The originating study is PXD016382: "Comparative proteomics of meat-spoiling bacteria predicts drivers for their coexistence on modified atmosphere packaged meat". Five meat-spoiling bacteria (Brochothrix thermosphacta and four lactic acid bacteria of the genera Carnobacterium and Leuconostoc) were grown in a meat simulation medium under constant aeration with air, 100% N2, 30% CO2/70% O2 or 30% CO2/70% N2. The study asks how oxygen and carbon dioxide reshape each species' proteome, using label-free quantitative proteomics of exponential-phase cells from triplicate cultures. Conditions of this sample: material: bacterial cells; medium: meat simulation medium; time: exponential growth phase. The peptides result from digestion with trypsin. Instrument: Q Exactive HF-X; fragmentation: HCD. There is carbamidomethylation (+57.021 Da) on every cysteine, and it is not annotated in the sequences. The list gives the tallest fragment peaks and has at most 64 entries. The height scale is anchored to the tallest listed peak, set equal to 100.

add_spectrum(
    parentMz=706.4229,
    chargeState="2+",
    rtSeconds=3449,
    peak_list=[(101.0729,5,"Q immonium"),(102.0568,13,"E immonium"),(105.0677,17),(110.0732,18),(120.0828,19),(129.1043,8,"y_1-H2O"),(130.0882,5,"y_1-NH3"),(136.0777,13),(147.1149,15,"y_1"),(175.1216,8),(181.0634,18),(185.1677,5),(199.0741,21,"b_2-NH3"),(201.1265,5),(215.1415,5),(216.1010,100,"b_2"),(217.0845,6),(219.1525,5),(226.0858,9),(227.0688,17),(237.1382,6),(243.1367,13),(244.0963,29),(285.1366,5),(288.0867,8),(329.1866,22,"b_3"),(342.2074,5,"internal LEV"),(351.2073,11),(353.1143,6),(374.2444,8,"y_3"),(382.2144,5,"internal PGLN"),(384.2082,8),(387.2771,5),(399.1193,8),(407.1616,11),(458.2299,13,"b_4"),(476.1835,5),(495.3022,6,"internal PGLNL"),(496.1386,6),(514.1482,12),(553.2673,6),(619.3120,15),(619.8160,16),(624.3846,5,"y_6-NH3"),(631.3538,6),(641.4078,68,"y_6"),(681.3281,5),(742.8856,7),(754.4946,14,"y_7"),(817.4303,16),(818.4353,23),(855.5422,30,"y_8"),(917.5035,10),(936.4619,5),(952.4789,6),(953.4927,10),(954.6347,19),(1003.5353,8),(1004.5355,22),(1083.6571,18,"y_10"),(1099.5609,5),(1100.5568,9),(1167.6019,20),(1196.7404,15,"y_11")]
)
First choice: SQLEVTLPGLNLK 99%
Elemental formula: C63H110N16O20; Monoisotopic mass: 1410.8082 Da; Explained intensity: 44%; Measured neutral mass: 1410.831 Da
Likely also present: NEYSVWEDLVR, 2+, precursor 705.35. Ions: y_1 175.1216, b_2 244.0963, y_3 387.2771, b_3 407.1616, y_5 631.3538, y_6 817.4303, y_8 1003.5353